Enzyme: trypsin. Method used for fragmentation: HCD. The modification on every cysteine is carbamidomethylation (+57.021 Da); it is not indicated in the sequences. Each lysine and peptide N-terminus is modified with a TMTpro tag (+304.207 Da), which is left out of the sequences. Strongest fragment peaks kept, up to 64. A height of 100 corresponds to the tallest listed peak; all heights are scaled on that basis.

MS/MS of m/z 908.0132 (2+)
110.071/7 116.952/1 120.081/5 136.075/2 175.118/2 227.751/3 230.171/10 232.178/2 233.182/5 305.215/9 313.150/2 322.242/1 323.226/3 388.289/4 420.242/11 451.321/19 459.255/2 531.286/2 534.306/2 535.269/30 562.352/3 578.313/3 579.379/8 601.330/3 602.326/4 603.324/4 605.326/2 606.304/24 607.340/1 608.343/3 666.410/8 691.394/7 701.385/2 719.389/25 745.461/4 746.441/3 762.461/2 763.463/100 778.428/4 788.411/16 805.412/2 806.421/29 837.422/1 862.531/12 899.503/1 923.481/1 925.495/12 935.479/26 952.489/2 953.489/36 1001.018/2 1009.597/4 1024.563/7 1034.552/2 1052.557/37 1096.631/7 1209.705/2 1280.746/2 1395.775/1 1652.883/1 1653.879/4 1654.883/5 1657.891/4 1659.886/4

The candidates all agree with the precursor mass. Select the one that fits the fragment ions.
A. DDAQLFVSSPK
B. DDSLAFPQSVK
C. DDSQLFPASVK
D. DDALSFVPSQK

Final answer: D, DDALSFVPSQK. Matches among the b and y ions: 7 for A, 9 for B, 5 for C and 17 for D.

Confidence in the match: firm, 99%
Fragment matches:
y1 451.321
y2 579.379
y3 666.410
y4 763.463
y5 862.531
y6 1009.597
y7 1096.631
y8 1209.705
y9 1280.746
y10 1395.775
b1 420.242
b2 535.269
b3 606.304
b4 719.389
b5 806.421
b6 953.489
b7 1052.557
y2-NH3 562.352
y4-NH3 746.441
b4-H2O 701.385
b5-H2O 788.411
b6-H2O 935.479
b7-H2O 1034.552
a3 578.313
a4 691.394
a5 778.428
a6 925.495
a7 1024.563
precursor-NH3++ 899.503
PSQ internal 313.150
imm(F) 120.081
tag ion 305.215